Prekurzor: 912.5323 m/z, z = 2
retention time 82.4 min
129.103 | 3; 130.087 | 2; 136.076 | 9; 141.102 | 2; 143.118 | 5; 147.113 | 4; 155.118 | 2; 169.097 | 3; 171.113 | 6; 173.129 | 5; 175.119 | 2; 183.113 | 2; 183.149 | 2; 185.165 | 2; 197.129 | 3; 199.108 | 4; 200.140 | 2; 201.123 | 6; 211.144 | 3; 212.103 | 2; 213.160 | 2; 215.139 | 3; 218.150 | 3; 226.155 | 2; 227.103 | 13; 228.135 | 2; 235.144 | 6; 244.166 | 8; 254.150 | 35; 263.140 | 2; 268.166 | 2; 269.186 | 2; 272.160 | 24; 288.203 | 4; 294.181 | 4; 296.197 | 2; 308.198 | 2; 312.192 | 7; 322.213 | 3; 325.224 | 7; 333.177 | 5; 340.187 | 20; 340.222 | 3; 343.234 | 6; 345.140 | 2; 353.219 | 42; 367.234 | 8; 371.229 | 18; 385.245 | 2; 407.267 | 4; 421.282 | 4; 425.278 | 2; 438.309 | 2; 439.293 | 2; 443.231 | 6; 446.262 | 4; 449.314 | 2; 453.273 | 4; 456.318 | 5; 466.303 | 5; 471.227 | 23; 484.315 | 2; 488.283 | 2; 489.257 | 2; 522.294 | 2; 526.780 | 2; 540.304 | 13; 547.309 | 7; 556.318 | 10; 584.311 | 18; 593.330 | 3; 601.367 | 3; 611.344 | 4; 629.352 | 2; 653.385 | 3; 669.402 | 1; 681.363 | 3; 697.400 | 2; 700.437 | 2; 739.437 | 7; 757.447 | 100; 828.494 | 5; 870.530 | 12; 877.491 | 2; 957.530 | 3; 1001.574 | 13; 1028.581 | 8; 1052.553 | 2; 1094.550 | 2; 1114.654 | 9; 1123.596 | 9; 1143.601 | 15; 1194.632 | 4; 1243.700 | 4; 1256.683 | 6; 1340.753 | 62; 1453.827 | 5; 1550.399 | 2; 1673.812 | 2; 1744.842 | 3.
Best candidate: GITVLPEIMIPLTIDAK (prob. 99%)
Matched intensity: 74%; Backbone bonds with an ion: 14 of 16; Observed mass: 1823.050 Da; Order not fixed by the main ion series: G1-I2, P11-L12
Fragment matches: 757.447 y7 | 1340.753 y12 | 353.219 b4-H2O | 254.150 b3-H2O | 272.160 b3 | 471.227 int. PEIM | 340.187 int. LPE | 371.229 b4 | 584.311 int. PEIMI | 1001.574 y9 | 227.103 int. PE | 540.304 int. PLTID | 870.530 y8 | 1114.654 y10 | 244.166 a3 | 547.309 y5 | 312.192 int. PLT | 739.437 y7-H2O | 201.123 y2-NH3 | 171.113 b2 | 343.234 a4 | 466.303 b5-H2O | 143.118 a2 | 333.177 y3 | 1453.827 y13 | 456.318 a5 | 199.108 int. PE-CO | 1243.700 y11 | 611.344 int. PLTIDA | 294.181 int. PLT-H2O | 147.113 y1 | 446.262 y4 | 453.273 int. LPEI | 681.363 int. PEIMIP | 218.150 y2 | 197.129 int. IT-H2O | 211.144 int. LP | 129.103 y1-H2O | 215.139 int. IT | 213.160 int. VL | 484.315 b5 | 200.140 y2-H2O | 183.149 int. LP-CO | 425.278 int. IPLT | 130.087 y1-NH3 | 185.165 int. VL-CO

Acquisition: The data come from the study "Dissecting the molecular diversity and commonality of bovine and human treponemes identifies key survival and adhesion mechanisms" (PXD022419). Sample conditions: organism: Treponema phagedenis; material: cell pellet. Proteolytic enzyme: trypsin. The instrument was Q Exactive.